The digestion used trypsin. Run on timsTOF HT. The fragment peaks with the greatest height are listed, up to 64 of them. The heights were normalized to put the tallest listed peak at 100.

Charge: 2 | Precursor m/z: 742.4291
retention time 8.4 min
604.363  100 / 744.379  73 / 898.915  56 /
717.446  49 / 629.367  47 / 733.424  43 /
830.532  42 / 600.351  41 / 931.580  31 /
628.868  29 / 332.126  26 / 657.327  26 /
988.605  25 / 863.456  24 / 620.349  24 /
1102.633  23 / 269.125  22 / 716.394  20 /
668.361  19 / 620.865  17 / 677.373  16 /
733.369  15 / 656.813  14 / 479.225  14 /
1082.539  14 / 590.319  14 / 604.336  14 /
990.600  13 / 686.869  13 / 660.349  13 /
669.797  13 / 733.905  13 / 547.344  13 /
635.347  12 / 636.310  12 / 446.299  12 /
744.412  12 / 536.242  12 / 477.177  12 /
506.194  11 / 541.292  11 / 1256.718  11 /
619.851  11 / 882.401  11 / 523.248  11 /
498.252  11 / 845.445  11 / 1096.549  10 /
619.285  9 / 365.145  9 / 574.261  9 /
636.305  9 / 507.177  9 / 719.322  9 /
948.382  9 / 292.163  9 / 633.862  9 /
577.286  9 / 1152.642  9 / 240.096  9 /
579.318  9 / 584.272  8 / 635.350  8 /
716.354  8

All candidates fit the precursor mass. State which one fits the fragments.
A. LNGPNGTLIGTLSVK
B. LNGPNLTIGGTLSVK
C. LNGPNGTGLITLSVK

The peptide is LNGPNGTLIGTLSVK (A).

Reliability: secure, 99%
Peak labels: internal-NGP at 269.13 | y4+ at 446.30 | b5-NH3+ at 479.23 | b6-NH3+ at 536.24 | y5+ at 547.34 | y12++ at 600.35 | y6+ at 604.36 | y13-H2O++ at 619.85 | y13-NH3++ at 620.35 | y13++ at 628.87 | b7-H2O+ at 636.31 | y14-NH3++ at 677.37 | y7+ at 717.45 | prec-H2O++ at 733.42 | prec-NH3++ at 733.91 | y8+ at 830.53 | b9-NH3+ at 863.46 | y9+ at 931.58 | y10+ at 988.61 | y11+ at 1102.63 | y13+ at 1256.72